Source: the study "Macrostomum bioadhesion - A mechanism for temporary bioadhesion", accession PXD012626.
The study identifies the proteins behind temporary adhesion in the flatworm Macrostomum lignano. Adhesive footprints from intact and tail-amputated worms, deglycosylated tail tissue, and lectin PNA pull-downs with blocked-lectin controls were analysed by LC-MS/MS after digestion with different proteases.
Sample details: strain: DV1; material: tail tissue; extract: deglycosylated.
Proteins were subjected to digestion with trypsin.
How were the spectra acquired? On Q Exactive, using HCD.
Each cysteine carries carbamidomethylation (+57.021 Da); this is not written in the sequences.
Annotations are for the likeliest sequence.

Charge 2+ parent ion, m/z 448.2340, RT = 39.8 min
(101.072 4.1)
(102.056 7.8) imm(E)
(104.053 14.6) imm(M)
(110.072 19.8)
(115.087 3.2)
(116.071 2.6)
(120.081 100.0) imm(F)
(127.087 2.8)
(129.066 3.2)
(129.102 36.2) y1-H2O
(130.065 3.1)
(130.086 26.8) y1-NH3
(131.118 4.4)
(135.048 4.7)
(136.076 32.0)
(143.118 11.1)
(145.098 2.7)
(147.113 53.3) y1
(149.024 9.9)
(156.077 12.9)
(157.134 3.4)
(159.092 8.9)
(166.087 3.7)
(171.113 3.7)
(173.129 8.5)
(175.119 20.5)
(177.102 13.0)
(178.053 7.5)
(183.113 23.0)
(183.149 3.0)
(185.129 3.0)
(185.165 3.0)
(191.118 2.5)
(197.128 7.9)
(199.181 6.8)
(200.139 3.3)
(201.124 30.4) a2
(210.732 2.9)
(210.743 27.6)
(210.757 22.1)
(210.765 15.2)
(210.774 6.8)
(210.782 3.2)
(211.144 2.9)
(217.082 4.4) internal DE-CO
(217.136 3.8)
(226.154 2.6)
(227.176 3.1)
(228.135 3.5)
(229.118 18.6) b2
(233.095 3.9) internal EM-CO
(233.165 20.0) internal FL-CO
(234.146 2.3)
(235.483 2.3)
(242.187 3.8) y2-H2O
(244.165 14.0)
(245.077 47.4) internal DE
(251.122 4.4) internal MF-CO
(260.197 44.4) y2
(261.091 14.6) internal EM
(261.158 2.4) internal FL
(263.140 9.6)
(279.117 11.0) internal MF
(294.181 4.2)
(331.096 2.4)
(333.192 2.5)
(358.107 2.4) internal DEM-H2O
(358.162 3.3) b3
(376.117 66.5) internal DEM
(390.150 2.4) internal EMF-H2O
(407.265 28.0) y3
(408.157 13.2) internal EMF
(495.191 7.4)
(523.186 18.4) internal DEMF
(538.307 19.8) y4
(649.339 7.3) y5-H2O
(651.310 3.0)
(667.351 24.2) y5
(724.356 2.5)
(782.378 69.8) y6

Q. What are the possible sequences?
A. IDEMFLK (confidence 99%)